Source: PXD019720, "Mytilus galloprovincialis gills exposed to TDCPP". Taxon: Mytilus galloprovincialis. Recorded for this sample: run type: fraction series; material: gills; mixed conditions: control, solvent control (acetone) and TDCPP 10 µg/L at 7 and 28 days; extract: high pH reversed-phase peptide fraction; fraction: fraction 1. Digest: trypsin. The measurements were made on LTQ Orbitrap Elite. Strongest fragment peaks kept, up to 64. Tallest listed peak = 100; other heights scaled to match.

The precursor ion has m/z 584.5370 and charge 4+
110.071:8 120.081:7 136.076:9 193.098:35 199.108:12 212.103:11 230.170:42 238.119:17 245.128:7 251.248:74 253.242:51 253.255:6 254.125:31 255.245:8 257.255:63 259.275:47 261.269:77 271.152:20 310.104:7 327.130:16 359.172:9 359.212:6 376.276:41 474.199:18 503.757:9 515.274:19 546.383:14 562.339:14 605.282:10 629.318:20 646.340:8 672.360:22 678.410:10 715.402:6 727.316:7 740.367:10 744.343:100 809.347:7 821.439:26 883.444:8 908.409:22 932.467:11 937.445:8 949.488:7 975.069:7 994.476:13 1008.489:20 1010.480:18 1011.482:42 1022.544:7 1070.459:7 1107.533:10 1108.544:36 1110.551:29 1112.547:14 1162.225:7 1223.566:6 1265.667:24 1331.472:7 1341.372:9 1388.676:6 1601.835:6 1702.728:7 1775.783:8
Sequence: NRPFNDPNDPESEQYRK[TMT6plex] (confidence 90%)
Modified residues: a TMT 6/10/11-plex tag on K17
Precursor error: -0.1 ppm
Cleavages seen: 6 of 16
Protein match: Heterogeneous nuclear ribonucleoprotein A1/A3 (MGAL_10B015944, A0A8B6D225)
Location: 23-39
Measured neutral mass: 2334.119 Da
Order not fixed by the main ion series: N1-R2, P3-F4, P7-D9, P10-R16
Peak labels: immonium F at 120.081, immonium Y at 136.076, tag ion at 230.170, b2-NH3 at 254.125, b2 at 271.152, internal NDP at 327.130, internal PFN at 359.172, y1 at 376.276, internal PFND at 474.199, b4 at 515.274, b5 at 629.318, y3-NH3 at 678.410, b6-NH3 at 727.316, b6 at 744.343, y6-NH3 at 1022.544, b9 at 1070.459, y8 at 1265.667